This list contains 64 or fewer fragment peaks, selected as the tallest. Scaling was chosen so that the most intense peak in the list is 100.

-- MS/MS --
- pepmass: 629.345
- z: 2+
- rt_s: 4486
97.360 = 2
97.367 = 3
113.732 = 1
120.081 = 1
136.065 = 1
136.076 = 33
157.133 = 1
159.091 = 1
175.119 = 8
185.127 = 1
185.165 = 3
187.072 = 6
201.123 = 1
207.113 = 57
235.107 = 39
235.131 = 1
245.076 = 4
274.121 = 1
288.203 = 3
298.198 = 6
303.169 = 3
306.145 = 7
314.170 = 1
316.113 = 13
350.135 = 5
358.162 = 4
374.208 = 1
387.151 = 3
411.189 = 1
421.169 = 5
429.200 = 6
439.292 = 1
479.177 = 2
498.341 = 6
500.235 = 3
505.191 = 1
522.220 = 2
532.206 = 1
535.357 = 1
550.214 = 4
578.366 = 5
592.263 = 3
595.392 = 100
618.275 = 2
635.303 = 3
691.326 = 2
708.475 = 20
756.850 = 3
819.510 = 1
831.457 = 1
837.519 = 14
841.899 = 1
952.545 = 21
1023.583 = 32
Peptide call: AYADELPPLLR [near certain, 99%]
Matched intensity: 89%
Bonds covered: 8 of 10
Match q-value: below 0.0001
Protein: Formyl transferase N-terminal domain-containing protein (Pden_0090, A1AY63)
Observed mass: 1256.675 Da
Order not fixed by the main ion series: A1-Y2, P8-L9
Assigned peaks:
mz,ion
136.076,Y immonium
175.119,y1
187.072,int(AD)
207.113,a2
235.107,b2
245.076,int(DE)
288.203,y2
298.198,y5++
306.145,b3
316.113,int(ADE)
350.135,int(YAD)
358.162,int(DEL)
421.169,b4
429.200,int(ADEL)
479.177,int(YADE)
498.341,y4
522.220,a5
532.206,b5-H2O
550.214,b5
578.366,y5-NH3
595.392,y5
708.475,y6
819.510,y7-H2O
837.519,y7
952.545,y8
1023.583,y9

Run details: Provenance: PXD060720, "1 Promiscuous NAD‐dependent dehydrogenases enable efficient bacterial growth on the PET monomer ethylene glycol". This sample is of Paracoccus denitrificans SD1 origin. Sample details: material: cells. Enzyme: trypsin. Fragmentation was carried out by HCD, with Orbitrap Exploris 480 as the instrument.